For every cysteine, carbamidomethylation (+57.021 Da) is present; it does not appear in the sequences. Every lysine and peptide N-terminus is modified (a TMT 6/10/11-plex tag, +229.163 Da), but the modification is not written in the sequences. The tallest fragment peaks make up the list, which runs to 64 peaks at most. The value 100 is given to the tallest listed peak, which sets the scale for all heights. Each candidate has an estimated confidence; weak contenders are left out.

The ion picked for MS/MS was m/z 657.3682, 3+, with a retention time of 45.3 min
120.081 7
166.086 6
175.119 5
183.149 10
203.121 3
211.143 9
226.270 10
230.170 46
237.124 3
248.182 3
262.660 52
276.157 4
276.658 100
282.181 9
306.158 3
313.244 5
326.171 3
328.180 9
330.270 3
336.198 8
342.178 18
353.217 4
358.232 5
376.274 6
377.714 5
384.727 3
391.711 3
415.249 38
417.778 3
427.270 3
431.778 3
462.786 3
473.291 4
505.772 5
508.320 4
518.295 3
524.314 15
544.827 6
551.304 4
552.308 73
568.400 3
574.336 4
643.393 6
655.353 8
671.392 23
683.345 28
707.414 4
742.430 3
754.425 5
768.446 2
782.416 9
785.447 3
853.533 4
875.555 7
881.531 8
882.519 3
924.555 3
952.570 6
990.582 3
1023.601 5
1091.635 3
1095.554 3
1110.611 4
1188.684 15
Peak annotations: 166.086 (y1 +F); 237.124 (y2 +A); 518.295 (y5 +PLA); 875.555 (y6 +K); 990.582 (y7 +D); 1091.635 (y8 +T); 1188.684 (y9 +P); 358.232 (b2 +GA); 415.249 (b3 +G); 552.308 (b4 +H); 276.658 (b4++); 683.345 (b5 +M); 342.178 (b5++); 782.416 (b6 +V); 391.711 (b6++); 1095.554 (b9 +PTD); 524.314 (a4); 655.353 (a5); 754.425 (a6); 183.149 (internal-PL-CO); 211.143 (internal-PL); 282.181 (internal-PLA); 353.217 (internal-PLAA); 473.291 (internal-DK); 568.400 (internal-KPL); 574.336 (internal-TDK); 671.392 (internal-PTDK); 768.446 (internal-PTDKP); 881.531 (internal-PTDKPL); 120.081 (imm. F); 230.170 (intact tag)
Peptide candidates:
1. GAGHMVPTDKPLAAF	secure
Calculated mass: 1969.0861 Da | Precursor mass error: -1.7 ppm | Intensity explained: 71%

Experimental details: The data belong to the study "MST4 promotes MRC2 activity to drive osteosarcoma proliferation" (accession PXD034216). Origin (species): Homo sapiens. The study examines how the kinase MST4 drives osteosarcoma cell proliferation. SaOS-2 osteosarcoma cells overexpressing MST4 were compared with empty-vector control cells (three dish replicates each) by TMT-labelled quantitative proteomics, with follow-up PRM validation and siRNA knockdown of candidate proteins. Sample details: strain: SaOS-2; material: osteosarcoma cells; tmt mix: MST4 overexpression and empty vector control, three replicates each. The protease here was trypsin. Data were collected with HCD fragmentation on Orbitrap Fusion.